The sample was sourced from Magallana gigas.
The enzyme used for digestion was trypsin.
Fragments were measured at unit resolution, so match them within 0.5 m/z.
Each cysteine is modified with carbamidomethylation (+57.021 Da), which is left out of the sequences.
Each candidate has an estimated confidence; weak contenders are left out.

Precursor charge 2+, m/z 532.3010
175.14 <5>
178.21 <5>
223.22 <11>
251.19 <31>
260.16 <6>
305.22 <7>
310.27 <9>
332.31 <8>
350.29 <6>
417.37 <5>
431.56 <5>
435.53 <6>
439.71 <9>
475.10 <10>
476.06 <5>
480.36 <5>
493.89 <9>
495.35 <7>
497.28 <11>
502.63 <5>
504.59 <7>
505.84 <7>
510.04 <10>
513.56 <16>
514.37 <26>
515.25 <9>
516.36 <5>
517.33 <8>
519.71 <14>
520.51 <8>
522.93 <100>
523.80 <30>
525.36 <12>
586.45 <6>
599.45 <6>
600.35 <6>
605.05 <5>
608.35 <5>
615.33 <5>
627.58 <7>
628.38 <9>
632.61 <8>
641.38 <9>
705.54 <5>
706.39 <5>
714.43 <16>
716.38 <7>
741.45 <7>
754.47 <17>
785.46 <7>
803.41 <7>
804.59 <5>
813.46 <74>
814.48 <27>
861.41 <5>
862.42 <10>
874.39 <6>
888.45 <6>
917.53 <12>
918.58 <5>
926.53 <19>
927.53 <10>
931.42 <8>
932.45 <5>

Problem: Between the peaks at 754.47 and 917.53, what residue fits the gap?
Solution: The residue matching the gap of 163.06 is tyrosine (Y), residue mass 163.06.

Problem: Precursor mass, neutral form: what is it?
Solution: (m/z − 1.00728) × 2 = 1062.587 Da.

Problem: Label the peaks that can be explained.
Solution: 310.27 is y2 +YK | 586.45 is y4 +YL | 714.43 is y5 +Q | 813.46 is y6 +V | 926.53 is y7 +L | 251.19 is b2 +HL | 350.29 is b3 +V | 641.38 is b5 +QY | 754.47 is b6 +L | 917.53 is b7 +Y | 332.31 is b3-18 | 223.22 is a2 | 522.93 is precursor-18(2+) | 814.48 is y6 iso1 | 918.58 is b7 iso1 | 927.53 is y7 iso1

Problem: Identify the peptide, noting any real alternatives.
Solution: HLVQYLYK (99%)

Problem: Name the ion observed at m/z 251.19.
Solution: m/z: 251.19 | Ion: b2 | Description: the first 2 residues (HL), charge 1+

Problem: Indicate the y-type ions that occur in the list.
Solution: y2, y4, y5, y6 and y7.